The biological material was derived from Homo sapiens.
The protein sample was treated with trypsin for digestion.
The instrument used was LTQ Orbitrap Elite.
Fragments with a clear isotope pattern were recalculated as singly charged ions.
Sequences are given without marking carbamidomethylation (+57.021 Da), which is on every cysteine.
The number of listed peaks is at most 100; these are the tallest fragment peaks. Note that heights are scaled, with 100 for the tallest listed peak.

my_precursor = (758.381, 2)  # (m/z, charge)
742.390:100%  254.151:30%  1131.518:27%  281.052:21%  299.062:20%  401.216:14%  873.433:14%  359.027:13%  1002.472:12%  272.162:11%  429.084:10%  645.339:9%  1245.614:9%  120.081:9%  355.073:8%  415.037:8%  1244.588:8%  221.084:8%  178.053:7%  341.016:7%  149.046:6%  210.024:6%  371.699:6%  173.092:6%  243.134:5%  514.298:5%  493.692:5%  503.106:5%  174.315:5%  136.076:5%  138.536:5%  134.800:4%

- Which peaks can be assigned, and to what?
  120.081 F immonium | 173.092 b2 | 243.134 int LE | 254.151 b3-H2O | 272.162 b3 | 371.699 y6²⁺ | 401.216 y3 | 645.339 y5 | 742.390 y6 | 873.433 y7 | 1002.472 y8 | 1131.518 y9 | 1244.588 y10

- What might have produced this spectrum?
  #1 ATVLEEMPPFPER (high, 99%)

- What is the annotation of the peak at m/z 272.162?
  m/z 272.162 is assigned as b3, that is, the first 3 residues (ATV), charge 1+.